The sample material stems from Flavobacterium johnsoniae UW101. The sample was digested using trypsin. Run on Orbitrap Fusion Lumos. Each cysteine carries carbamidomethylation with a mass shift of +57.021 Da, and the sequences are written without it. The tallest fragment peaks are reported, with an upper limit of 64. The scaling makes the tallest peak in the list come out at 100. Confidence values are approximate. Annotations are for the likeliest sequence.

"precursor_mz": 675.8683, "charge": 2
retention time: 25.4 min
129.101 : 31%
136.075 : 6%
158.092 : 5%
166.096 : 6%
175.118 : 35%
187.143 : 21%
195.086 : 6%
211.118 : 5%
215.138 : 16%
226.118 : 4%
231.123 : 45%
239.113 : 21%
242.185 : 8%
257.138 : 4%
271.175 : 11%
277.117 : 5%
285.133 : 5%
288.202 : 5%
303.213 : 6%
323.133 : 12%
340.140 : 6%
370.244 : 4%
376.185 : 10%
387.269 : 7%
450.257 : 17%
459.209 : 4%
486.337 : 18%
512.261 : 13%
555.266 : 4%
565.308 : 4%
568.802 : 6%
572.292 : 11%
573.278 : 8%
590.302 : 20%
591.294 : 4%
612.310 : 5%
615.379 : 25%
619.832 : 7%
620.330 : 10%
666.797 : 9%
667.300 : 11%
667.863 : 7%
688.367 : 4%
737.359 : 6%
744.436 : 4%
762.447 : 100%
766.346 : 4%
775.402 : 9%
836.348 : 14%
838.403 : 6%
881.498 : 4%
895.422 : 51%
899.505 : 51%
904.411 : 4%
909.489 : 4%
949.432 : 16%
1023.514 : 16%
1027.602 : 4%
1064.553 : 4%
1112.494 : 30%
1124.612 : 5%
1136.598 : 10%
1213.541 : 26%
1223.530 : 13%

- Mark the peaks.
  175.118: y1, 288.202: y2, 565.308: y4, 737.359: y6, 838.403: y7, 895.422: y8, 1023.514: y9, 512.261: y9(2+), 1136.598: y10, 568.802: y10(2+), 215.138: b2, 158.092: y1-NH3, 271.175: y2-NH3, 187.143: a2, 136.075: imm(Y)

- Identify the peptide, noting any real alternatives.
  TILKGTGDNYIR
Confidence in the match: very strong, 99%

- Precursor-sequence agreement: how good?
  The calculated m/z comes out at 675.8724, for an error of -6.1 ppm.